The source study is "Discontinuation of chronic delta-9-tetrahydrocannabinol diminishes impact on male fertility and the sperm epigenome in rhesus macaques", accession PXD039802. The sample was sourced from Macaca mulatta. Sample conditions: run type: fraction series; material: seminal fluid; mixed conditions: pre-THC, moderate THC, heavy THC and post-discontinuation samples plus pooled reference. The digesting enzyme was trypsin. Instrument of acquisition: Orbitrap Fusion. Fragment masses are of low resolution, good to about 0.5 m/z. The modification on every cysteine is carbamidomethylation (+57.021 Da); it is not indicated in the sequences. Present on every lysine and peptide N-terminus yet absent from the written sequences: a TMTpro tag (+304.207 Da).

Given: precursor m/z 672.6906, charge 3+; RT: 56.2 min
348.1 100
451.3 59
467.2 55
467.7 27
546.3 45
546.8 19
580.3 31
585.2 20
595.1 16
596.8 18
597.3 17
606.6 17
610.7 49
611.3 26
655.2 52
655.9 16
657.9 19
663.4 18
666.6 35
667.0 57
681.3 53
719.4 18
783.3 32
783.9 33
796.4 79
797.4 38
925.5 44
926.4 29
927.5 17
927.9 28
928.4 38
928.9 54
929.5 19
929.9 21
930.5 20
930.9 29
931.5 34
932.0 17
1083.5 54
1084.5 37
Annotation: y4 (796.4), y1 (451.3), precursor-H2O(3+) (667.0), b8 (1083.5), y3 (681.3), b9(2+) (610.7), y7(2+) (546.3), b6 (925.5), y4 M+1 (797.4), b8 M+1 (1084.5), b12(2+) (783.3), y2 (580.3), b6 M+1 (926.4), y5(2+) (467.7), b4 (663.4)
Matches:
- SVTAFDSAHDTEK (99%)
Modifications: only the fixed ones | Elemental formula: C75[13C]14H140N18[15N]4O30 | Error: +2.1 ppm | Explained intensity: 47% | Cleavages seen: 7 of 12 | Residues the ladder does not order: S1-A4, F5-D6, S7-A8